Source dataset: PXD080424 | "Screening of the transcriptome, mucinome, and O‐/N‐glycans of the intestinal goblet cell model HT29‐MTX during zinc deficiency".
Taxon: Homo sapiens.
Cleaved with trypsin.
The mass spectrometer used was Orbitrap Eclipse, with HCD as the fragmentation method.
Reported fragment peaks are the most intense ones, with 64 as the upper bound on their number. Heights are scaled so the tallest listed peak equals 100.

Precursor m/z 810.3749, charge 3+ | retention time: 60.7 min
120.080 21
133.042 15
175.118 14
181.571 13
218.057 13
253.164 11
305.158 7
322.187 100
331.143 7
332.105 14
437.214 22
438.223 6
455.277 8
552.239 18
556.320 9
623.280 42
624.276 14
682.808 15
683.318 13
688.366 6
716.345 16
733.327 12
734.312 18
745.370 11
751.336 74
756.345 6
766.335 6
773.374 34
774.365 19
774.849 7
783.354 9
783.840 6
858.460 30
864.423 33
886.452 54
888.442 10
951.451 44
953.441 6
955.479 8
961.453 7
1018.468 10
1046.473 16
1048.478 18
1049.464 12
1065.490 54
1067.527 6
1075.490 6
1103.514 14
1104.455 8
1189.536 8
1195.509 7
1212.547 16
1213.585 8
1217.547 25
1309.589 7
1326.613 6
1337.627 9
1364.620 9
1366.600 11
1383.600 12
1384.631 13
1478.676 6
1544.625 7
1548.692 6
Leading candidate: LRGQTC[+57.0215]GLC[+57.0215]GNFNSIQADDFR, 0.99
Mods: carbamidomethylation on C6 and carbamidomethylation on C9
Order not fixed by the main ion series: L1-Q4
Peak labels: [(120.080, "imm(F)"), (133.042, "imm(C(cam))"), (175.118, "y1"), (218.057, "int C[+57.0215]G"), (253.164, "b2-NH3"), (305.158, "y2-NH3"), (322.187, "y2"), (331.143, "int C[+57.0215]GL"), (437.214, "y3"), (455.277, "b4"), (552.239, "y4"), (556.320, "b5"), (623.280, "y5"), (682.808, "b12++"), (683.318, "y12-H2O++"), (716.345, "b6"), (733.327, "y6-H2O"), (734.312, "y6-NH3"), (751.336, "y6"), (756.345, "b7-NH3"), (773.374, "b7"), (774.849, "b14-NH3++"), (783.354, "b14++"), (858.460, "a8"), (864.423, "y7"), (886.452, "b8"), (951.451, "y8"), (1046.473, "b9"), (1048.478, "y9-NH3"), (1065.490, "y9"), (1103.514, "b10"), (1212.547, "y10"), (1217.547, "b11"), (1309.589, "y11-NH3"), (1326.613, "y11"), (1364.620, "b12"), (1366.600, "y12-NH3"), (1478.676, "b13"), (1548.692, "b14-NH3")]